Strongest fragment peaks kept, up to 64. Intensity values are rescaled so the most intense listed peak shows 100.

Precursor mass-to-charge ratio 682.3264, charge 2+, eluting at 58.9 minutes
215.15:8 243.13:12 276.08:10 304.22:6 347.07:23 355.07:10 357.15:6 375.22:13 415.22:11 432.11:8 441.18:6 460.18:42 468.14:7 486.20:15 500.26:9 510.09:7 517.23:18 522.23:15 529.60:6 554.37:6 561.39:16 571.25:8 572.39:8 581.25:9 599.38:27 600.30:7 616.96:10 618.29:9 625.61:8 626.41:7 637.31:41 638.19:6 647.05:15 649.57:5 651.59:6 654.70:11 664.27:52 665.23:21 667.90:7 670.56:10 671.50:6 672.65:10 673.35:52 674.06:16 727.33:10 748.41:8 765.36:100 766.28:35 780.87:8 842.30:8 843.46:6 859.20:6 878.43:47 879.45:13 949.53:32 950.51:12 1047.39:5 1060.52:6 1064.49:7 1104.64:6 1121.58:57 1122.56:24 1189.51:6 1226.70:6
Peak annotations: 215.15: a2, 243.13: b2, 304.22: y2, 357.15: y3-H2O, 375.22: y3, 415.22: b4, 468.14: b5-H2O, 486.20: b5, 522.23: y4, 561.39: y10++, 581.25: b6-H2O, 599.38: b6, 600.30: b6 13C, 616.96: y11-H2O++, 637.31: y5, 638.19: y5 13C, 673.35: parent-H2O++, 727.33: b7, 748.41: y6-NH3, 765.36: y6, 766.28: y6 13C, 842.30: b8, 843.46: b8 13C, 878.43: y7, 879.45: y7 13C, 949.53: y8, 950.51: y8 13C, 1060.52: b10, 1064.49: y9, 1104.64: y10-NH3, 1121.58: y10, 1122.56: y10 13C, 1189.51: b11
Possible sequences: {"LEGDAIQDFAER": "almost certain, 99%"}
Mods: none
Chemical formula: C58H90N16O22
Monoisotopic mass: 1362.6416 Da
Protein match: ATP-dependent RNA helicase SrmB (srmB, P21507)
Protein's organism: Escherichia coli
Peptide ends: one end was not made by the enzyme

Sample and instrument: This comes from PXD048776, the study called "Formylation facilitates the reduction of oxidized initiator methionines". The sample was obtained from Escherichia coli. Conditions of this sample: method: C18 nanoLC, Orbitrap Fusion Lumos, positive mode, DDA CID. Cleavage enzyme: trypsin. Ion dissociation was performed by CID. Fragment m/z values are accurate only to about 0.5.